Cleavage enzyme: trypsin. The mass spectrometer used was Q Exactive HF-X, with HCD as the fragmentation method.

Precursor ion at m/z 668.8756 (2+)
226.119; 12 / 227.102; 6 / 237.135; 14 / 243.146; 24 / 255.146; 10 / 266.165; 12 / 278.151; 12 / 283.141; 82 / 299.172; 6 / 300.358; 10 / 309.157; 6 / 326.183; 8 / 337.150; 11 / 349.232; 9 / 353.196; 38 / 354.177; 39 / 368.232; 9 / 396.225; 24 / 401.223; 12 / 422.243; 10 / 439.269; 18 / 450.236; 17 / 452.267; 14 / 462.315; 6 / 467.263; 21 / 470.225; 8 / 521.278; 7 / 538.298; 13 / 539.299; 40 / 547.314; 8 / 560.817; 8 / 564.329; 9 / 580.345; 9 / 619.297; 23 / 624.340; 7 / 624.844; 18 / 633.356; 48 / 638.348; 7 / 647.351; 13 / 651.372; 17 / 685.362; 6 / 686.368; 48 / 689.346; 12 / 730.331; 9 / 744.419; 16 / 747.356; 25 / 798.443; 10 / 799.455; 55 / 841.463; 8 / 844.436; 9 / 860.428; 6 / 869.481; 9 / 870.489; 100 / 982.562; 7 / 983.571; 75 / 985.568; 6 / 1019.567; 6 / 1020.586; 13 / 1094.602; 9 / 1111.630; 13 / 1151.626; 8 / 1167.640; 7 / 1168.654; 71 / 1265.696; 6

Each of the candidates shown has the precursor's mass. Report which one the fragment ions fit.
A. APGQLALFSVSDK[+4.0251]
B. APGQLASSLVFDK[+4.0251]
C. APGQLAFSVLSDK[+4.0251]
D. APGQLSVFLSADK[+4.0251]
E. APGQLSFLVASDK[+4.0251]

The answer is A. The b and y ion matches total 17 for A, 12 for B, 14 for C, 10 for D and 11 for E.

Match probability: 99%
Peak assignments: 870.489 (y8), 283.141 (int(PGQ)), 983.571 (y9), 1168.654 (y11), 799.455 (y7), 633.356 (y12^2+), 686.368 (y6), 539.299 (y5), 354.177 (b4), 353.196 (y3), 396.225 (int(PGQL)), 467.263 (b5), 624.844 (y12-17^2+), 439.269 (a5), 450.236 (b5-17), 452.267 (y4), 1111.630 (y10), 538.298 (b6), 226.119 (b3), 266.165 (y2), 337.150 (b4-17), 798.443 (b8), 1094.602 (y10-17), 580.345 (int(PGQLAL)), 1151.626 (y11-17), 547.314 (y10-18^2+), 326.183 (a4), 521.278 (b6-17), 1265.696 (y12), 299.172 (int(GQL))